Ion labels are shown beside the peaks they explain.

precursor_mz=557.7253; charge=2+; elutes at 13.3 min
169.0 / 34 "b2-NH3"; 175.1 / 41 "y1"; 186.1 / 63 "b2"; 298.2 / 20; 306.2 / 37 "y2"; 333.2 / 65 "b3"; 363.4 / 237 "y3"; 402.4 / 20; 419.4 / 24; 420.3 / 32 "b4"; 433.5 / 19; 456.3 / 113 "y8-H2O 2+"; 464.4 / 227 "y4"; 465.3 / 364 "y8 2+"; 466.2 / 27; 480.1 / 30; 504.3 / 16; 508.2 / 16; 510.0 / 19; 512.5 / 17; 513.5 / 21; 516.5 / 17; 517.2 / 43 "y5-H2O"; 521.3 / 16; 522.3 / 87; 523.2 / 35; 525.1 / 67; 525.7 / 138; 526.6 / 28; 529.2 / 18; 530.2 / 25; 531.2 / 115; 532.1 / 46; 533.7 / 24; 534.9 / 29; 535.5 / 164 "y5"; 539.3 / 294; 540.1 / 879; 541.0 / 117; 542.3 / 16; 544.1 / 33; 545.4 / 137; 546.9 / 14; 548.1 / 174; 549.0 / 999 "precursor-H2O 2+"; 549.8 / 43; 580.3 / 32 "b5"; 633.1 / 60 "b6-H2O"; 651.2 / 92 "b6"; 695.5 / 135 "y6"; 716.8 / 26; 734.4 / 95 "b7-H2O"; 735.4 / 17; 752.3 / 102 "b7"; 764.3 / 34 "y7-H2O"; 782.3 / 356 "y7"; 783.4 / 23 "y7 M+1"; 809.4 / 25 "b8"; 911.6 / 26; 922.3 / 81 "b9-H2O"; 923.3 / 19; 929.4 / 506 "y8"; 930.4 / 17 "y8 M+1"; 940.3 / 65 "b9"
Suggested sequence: GQM[Oxidation]SC[Carbamidomethyl]ATGMR
Certainty: 0.99
Other contenders: none
Mods: oxidation on M3 and carbamidomethylation on C5 | Molecular formula: C40H71N15O16S3 | Monoisotopic mass: 1113.4365 Da | Error: -0.4 ppm | Observed mass: 1113.436 Da | Order not fixed by the main ion series: G1-Q2

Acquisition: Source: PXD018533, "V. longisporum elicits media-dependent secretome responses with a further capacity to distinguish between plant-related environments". This sample is of Verticillium longisporum origin. Experimental condition: strain: Vl43; material: culture supernatant (exoproteome); medium: simulated xylem medium; time: 4 days in test medium after 4 days pre-culture. The proteins were cleaved with trypsin. The fragmentation method was CID, and the measurements were made on LTQ Orbitrap Velos. Expect fragment mass errors of up to 0.5 m/z.